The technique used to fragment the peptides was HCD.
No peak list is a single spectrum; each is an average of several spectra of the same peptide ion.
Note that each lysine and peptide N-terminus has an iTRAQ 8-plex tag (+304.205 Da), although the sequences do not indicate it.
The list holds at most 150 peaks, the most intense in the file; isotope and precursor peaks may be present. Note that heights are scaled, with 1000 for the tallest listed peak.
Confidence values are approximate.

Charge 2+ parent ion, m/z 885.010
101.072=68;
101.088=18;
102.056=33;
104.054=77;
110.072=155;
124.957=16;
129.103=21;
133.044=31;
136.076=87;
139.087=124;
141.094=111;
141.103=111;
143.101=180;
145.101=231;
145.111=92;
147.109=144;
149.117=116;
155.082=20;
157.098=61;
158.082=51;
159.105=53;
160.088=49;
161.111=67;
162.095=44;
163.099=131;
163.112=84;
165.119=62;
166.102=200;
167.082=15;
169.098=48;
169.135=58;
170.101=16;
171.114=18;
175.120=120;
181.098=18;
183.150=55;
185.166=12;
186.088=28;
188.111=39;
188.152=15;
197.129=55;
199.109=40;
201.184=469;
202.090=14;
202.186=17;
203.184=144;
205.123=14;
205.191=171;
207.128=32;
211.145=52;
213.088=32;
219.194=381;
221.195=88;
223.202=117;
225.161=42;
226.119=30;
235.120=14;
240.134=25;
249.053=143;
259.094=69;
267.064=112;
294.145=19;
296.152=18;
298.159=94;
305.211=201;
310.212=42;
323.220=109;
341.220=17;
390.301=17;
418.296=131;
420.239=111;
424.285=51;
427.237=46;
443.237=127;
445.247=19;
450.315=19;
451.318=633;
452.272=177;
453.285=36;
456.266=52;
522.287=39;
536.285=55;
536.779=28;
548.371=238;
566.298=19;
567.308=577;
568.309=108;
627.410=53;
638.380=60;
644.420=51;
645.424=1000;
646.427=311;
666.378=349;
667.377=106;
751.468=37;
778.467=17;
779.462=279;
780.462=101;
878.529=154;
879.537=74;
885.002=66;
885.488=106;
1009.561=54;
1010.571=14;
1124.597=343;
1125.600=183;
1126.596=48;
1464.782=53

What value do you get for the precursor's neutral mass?
1768.005 Da, from (m/z − 1.00728) × 2.

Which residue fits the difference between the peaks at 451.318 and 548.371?
Taking the difference yields 97.053, in agreement with proline (P), residue mass 97.053.

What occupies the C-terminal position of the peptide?
Lysine, K.

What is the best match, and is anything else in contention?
{"FDVIVMDPPK": 0.99}

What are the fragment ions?
104.054 -> imm(M); 305.211 -> intact tag; 424.285 -> a1; 451.318 -> y1; 548.371 -> y2; 567.308 -> b2; 568.309 -> b2 M+1; 627.410 -> y3-H2O; 638.380 -> a3; 645.424 -> y3; 646.427 -> y3 M+1; 666.378 -> b3; 667.377 -> b3 M+1; 751.468 -> a4; 779.462 -> b4; 780.462 -> b4 M+1; 878.529 -> b5; 879.537 -> b5 M+1; 885.002 -> p 2+; 1009.561 -> b6; 1010.571 -> b6 M+1; 1124.597 -> b7; 1125.600 -> b7 M+1; 1126.596 -> b7 M+2

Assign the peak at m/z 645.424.
m/z 645.424 is assigned as y3, that is, the last 3 residues (PPK), charge 1+.

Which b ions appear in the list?
b2, b3, b4, b5, b6 and b7.